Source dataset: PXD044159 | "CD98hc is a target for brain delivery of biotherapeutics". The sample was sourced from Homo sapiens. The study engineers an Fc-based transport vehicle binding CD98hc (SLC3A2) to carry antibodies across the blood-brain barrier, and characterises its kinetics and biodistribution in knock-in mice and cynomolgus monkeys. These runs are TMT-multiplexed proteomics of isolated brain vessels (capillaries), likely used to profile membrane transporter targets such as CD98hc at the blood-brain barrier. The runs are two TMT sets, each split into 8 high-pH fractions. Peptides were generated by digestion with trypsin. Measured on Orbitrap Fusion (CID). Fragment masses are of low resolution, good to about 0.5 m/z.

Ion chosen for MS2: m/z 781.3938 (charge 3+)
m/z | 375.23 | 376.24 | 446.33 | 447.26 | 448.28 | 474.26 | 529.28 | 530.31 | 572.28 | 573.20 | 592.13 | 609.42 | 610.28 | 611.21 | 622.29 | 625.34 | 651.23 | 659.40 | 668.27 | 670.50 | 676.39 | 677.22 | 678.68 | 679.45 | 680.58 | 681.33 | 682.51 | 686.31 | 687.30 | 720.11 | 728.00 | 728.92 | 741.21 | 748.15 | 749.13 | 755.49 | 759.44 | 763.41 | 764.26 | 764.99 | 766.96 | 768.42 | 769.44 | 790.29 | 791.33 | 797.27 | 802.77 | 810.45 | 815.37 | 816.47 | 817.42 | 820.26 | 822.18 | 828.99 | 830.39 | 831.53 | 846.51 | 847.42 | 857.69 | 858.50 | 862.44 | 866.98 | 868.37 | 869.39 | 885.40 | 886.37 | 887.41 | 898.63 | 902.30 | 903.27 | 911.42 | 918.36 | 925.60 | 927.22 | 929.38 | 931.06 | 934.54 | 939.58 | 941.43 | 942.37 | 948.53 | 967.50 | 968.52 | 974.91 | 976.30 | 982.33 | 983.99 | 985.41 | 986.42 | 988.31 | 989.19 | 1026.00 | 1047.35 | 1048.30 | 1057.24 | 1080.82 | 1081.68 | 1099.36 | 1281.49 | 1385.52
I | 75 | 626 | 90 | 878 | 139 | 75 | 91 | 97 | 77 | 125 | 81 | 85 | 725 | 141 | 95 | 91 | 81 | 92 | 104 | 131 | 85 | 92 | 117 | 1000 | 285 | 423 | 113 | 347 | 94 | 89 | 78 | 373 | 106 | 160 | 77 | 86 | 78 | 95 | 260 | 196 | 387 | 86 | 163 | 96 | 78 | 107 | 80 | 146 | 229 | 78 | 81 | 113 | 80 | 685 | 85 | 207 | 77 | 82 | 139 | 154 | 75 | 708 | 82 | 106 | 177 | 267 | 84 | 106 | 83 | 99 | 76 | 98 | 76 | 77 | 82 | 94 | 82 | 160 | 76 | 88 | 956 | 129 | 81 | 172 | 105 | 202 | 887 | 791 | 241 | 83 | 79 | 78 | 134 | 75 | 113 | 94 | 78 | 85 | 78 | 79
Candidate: TTEQLIEAVNNGDFEAYAK[TMT6plex]
Probability correct: 99%
Formula: C100[13C]4H161N24[15N]O36
Monoisotopic mass: 2341.1641 Da
Matched intensity: 64%
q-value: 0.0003
Residues whose order the peaks leave open: T1-L5, N11-D13
Ion assignments:
376.24: y1
447.26: y2
448.28: y2 iso1
573.20: b5
610.28: y3
611.21: y3 iso1
622.29: y9++
668.27: b6-H2O
679.45: y10++
681.33: y4
682.51: y4 iso1
686.31: b6
687.30: b6 iso1
728.92: y11++
764.26: y12++
766.96: b14++
810.45: y5
815.37: b7
816.47: b7 iso1
828.99: y13++
831.53: b15++
866.98: b16++
868.37: b8-H2O
869.39: b8-NH3
885.40: y14++
886.37: b8
887.41: b8 iso1
948.53: b17++
974.91: b18-H2O++
983.99: b18++
985.41: b9
986.42: b9 iso1
1385.52: b13